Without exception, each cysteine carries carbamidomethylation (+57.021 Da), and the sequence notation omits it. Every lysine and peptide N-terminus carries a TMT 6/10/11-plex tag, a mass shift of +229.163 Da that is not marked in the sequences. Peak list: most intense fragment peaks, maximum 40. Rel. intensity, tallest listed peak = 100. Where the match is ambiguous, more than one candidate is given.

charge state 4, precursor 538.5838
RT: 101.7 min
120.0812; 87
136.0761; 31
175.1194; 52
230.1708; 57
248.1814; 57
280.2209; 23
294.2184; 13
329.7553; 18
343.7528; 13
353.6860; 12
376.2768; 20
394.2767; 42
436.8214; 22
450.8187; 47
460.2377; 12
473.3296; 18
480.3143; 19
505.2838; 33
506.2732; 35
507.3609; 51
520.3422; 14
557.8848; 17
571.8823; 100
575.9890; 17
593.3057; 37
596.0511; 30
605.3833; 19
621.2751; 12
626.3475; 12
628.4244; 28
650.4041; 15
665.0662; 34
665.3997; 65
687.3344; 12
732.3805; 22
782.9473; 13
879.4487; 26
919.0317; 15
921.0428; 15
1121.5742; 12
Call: KVTILELFRSPAYR
Probability correct: 99%
Mass error: +3.7 ppm
Explained intensity: 63%
Precursor neutral mass: 2150.306 Da
Fragment matches: y1 (175.1194), y4 (506.2732), y5 (593.3057), y8 2+ (505.2838), y10 2+ (626.3475), y13 2+ (782.9473), b1 2+ (294.2184), b2 2+ (343.7528), b3 2+ (394.2767), b4 2+ (450.8187), b5 2+ (507.3609), b6 2+ (571.8823), b7 2+ (628.4244), b9 3+ (520.3422), b12 3+ (605.3833), y6-NH3 (732.3805), y7-NH3 (879.4487), y9-NH3 (1121.5742), immonium F (120.0812), immonium Y (136.0761), cleaved tag (230.1708)

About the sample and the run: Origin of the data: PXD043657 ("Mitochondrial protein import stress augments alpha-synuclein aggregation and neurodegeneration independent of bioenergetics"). Sample: Mus musculus. Conditions of this sample: material: spinal cord, Triton X-100 insoluble fraction; extract: 0.5% Triton X-100 insoluble fraction. The proteins underwent trypsin digestion. Instrument used: Orbitrap Fusion Lumos.